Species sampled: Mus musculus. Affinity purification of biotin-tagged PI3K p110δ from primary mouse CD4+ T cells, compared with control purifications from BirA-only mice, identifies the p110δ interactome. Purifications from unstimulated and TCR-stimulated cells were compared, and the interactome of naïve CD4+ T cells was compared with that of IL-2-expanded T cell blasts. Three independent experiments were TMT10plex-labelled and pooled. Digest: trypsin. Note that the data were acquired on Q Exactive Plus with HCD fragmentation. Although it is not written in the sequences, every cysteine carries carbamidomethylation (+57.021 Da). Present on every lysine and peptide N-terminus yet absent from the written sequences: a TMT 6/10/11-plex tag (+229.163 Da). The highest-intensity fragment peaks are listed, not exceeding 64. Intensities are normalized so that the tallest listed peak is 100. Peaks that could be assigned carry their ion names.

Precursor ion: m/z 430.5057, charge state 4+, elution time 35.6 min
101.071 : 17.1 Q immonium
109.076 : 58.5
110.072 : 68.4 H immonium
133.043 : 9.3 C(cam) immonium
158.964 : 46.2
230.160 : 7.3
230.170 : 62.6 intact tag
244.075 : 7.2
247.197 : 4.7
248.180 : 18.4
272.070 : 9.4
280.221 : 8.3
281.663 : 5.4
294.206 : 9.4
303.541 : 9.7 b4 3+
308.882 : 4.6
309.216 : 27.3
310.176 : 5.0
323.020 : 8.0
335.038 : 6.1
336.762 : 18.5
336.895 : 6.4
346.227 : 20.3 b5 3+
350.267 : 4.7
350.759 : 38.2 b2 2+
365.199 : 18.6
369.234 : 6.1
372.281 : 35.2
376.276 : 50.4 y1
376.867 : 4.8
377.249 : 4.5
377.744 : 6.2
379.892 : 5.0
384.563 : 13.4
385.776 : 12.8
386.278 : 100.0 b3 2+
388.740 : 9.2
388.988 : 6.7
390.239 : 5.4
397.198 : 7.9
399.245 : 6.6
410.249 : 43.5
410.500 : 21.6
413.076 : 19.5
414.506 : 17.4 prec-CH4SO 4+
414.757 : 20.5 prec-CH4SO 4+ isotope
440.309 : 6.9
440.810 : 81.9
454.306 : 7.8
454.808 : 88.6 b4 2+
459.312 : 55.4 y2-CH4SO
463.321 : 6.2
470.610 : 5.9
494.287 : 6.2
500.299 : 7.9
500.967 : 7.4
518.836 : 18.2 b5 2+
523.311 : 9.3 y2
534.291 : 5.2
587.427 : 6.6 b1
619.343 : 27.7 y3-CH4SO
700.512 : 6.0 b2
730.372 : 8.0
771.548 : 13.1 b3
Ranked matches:
  KLAHQCM[Oxidation]K	99%
Modified residues: oxidation on M7 | Molecular formula: C66[13C]12H134N17[15N]3O18S2 | Monoisotopic mass: 1717.9940 Da | Error: -0.2 ppm | Explained intensity: 51% | Cleavages seen: 7 of 7 | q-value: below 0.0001 | From protein: Chromatin-remodeling ATPase INO80 (Ino80, Q6ZPV2) | Measured neutral mass: 1717.994 Da